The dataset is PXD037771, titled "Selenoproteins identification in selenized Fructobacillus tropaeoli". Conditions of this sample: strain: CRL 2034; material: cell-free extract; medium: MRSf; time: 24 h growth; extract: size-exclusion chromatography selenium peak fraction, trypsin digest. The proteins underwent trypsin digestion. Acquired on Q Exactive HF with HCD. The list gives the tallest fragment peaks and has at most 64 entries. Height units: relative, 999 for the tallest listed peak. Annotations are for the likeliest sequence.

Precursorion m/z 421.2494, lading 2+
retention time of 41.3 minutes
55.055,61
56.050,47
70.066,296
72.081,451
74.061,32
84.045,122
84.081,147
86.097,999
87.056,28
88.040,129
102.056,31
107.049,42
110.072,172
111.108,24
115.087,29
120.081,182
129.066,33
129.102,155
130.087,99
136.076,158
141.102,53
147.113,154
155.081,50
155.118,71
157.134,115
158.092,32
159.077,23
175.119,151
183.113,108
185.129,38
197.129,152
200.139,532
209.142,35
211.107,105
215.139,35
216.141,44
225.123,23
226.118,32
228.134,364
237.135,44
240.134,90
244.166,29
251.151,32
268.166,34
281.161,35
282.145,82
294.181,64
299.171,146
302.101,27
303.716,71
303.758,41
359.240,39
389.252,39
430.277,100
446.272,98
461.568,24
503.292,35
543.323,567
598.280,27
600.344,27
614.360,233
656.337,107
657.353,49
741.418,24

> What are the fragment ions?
{"immonium L/I": 86.097, "y5": 543.323, "a2": 200.139, "b2": 228.134, "immonium P": 70.066, "y6": 614.360, "internal LT-H2O": 197.129, "y1": 175.119, "b3": 299.171, "internal LA-CO": 157.134, "b2-NH3": 211.107, "y4": 446.272, "b3-NH3": 282.145, "internal PG": 155.081, "y3": 389.252, "internal LA": 185.129, "internal LT": 215.139, "b3-H2O": 281.161, "internal PGL": 268.166, "internal APG": 226.118, "immonium T": 74.061, "y1-NH3": 158.092, "a1": 87.056}

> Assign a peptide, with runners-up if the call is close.
NLAPGLTR - very strong

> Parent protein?
N6-adenine-specific DNA methylase (FTRO_0011700, A0A3F3GWK4), residues 216 to 223; it is shared, with other genes numbering 1.

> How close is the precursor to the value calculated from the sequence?
Computed m/z 421.2482, giving +3.0 ppm error.